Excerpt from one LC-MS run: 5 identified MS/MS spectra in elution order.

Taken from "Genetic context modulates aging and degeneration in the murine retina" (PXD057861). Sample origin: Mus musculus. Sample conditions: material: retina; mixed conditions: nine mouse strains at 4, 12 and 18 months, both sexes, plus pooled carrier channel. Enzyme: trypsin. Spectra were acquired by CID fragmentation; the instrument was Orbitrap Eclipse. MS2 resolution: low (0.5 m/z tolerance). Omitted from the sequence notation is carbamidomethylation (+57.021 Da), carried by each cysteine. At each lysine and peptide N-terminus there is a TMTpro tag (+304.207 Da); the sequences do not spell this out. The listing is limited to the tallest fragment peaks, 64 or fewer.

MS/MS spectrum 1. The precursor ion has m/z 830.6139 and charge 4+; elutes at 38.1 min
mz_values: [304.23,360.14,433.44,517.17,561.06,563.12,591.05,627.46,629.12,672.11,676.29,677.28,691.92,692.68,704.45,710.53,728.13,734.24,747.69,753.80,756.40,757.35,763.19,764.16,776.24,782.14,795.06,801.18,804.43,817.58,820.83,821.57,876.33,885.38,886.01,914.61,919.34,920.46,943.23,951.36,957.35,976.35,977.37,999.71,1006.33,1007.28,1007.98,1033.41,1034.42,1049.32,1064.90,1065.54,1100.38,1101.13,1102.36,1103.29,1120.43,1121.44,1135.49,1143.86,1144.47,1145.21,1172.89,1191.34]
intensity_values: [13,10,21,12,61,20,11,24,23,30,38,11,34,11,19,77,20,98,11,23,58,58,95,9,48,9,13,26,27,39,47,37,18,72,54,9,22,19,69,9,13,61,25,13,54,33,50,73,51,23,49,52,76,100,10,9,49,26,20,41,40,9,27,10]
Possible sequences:
- EKEEEEEEEDEDASGGDQDQEER	high, 99%
Peak labels: 304.23 -> y2, 517.17 -> y9^2, 627.46 -> b5^2, 676.29 -> y5, 677.28 -> y5+i, 691.92 -> b6^2, 756.40 -> b7^2, 776.24 -> y14^2, 804.43 -> y6, 820.83 -> b8^2, 885.38 -> b9^2, 919.34 -> y7, 976.35 -> y8, 977.37 -> y8+i, 1033.41 -> y9, 1034.42 -> y9+i, 1064.90 -> b12^2, 1100.38 -> b13^2, 1120.43 -> y10, 1121.44 -> y10+i, 1135.49 -> b14-NH3^2 or b14-H2O^2, 1143.86 -> b14^2, 1172.89 -> b15^2, 1191.34 -> y11

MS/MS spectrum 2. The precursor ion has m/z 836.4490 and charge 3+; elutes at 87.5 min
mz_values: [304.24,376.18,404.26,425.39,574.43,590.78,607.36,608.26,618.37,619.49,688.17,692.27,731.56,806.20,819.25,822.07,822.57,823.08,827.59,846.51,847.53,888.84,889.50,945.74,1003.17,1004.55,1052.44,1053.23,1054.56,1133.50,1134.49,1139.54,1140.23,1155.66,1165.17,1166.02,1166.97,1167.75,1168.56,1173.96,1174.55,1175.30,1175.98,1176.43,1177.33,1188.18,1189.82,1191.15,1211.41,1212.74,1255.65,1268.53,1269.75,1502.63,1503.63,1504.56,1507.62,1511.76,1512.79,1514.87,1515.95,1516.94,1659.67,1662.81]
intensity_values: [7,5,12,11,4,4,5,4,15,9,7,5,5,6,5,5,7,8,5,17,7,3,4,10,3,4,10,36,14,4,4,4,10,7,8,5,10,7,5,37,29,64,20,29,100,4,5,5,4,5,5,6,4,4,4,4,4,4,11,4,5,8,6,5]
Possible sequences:
- VTLLDGTEYSCDLEKR	high, 99%
Peak labels: 304.24 -> y2^2, 376.18 -> a1, 404.26 -> b1, 425.39 -> y4^2, 607.36 -> y2, 618.37 -> b3, 688.17 -> y8^2, 692.27 -> b10^2, 731.56 -> b4, 846.51 -> b5, 847.53 -> b5+i, 888.84 -> y12^2, 945.74 -> y13^2, 1004.55 -> b7, 1052.44 -> y15^2, 1133.50 -> b8, 1166.97 -> b15^2

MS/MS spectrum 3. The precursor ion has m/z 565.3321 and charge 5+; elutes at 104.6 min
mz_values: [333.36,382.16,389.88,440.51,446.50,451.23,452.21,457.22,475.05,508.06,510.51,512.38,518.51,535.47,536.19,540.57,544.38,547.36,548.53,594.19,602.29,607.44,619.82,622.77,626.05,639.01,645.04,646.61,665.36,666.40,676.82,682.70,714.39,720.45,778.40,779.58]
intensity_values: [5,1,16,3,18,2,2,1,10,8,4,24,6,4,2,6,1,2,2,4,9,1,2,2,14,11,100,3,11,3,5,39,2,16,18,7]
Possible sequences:
- NVFIIGATNRPDIIDPAILRPGR	fairly high, 90%
Peak labels: 389.88 -> b4^2, 475.05 -> b6^2, 626.05 -> y17^3, 645.04 -> y18^3, 665.36 -> b3, 666.40 -> b3+i, 682.70 -> y19^3, 720.45 -> y20^3, 778.40 -> b4, 779.58 -> b4+i

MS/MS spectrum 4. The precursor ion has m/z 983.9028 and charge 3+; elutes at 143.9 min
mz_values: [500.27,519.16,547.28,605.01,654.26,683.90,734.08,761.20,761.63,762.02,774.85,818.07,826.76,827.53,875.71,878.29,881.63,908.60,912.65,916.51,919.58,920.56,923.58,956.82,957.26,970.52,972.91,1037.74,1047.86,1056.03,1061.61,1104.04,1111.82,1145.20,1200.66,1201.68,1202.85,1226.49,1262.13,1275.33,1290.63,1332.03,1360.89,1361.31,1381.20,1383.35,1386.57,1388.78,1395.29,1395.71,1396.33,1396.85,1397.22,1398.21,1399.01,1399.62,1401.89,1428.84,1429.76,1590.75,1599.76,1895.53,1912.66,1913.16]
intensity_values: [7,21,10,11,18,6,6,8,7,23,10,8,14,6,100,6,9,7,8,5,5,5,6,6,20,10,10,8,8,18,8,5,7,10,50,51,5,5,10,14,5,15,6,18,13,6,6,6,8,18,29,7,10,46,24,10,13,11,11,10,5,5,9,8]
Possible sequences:
- SNVKPNSGELDPLYVVEVLLR	high, 99%
Peak labels: 500.27 -> y4, 519.16 -> b4^2, 761.20 -> b9^2, 818.07 -> b10^2, 875.71 -> b11^2, 908.60 -> y16^2, 957.26 -> y17^2, 1037.74 -> b4, 1111.82 -> b15^2, 1200.66 -> y10, 1275.33 -> b18^2, 1332.03 -> b19^2, 1428.84 -> y12, 1429.76 -> y12+i, 1913.16 -> y17

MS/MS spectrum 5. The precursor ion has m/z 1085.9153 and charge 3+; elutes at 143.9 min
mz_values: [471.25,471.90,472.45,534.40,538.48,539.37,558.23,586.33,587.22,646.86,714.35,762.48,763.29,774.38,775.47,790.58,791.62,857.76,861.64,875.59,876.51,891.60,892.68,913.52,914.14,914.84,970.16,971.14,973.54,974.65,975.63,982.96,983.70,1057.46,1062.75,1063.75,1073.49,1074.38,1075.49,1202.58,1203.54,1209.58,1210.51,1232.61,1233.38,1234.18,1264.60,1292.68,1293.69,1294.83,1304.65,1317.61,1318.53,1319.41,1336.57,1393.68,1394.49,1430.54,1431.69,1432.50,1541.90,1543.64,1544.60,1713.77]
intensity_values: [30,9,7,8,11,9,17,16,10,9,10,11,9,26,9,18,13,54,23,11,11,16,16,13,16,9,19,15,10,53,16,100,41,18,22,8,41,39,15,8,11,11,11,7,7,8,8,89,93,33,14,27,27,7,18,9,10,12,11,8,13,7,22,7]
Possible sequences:
- LSTAIALTGCPPLLLLDEPTTGMDPQAR	high, 99%
Peak labels: 471.25 -> y4, 538.48 -> b8^2, 586.33 -> y5, 646.86 -> b10^2, 774.38 -> y7, 775.47 -> y7+i, 790.58 -> b5, 861.64 -> b6, 913.52 -> b15^2, 970.16 -> b16^2, 973.54 -> y18-H2O^2, 974.65 -> b7, 975.63 -> b7+i, 982.96 -> y18^2, 1062.75 -> y19^2, 1073.49 -> y10, 1202.58 -> y11, 1232.61 -> b21-H2O^2, 1292.68 -> b10, 1317.61 -> y12, 1318.53 -> y12+i, 1393.68 -> b24^2, 1430.54 -> y13, 1431.69 -> y13+i, 1543.64 -> y14